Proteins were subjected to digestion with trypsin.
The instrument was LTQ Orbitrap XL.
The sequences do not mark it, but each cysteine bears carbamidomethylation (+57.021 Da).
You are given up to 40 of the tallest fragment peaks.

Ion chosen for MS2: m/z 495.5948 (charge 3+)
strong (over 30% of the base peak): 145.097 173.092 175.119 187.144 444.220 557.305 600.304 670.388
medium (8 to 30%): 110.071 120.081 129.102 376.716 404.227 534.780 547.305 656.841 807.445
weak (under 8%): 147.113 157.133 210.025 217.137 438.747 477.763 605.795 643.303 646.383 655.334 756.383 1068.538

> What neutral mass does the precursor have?
From (m/z − 1.00728) × 3 we get 1483.763 Da.

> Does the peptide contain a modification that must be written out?
No, none.

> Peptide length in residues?
A total of 13 residues.

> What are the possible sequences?
TAIMNFHLLPGDR (0.99)

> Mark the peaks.
* 110.071 = H immonium
* 120.081 = F immonium
* 145.097 = a2+
* 173.092 = b2+
* 175.119 = y1+
* 404.227 = y7++
* 444.220 = y4+
* 477.763 = y8++
* 534.780 = y9++
* 557.305 = y5+
* 600.304 = y10++
* 656.841 = y11++
* 670.388 = y6+
* 807.445 = y7+

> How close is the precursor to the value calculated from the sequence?
Calculation gives m/z 495.5941, hence an error of +1.3 ppm.

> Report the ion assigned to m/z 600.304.
Ion y10++ is the peak at m/z 600.304: the last 10 residues (MNFHLLPGDR), charge 2+.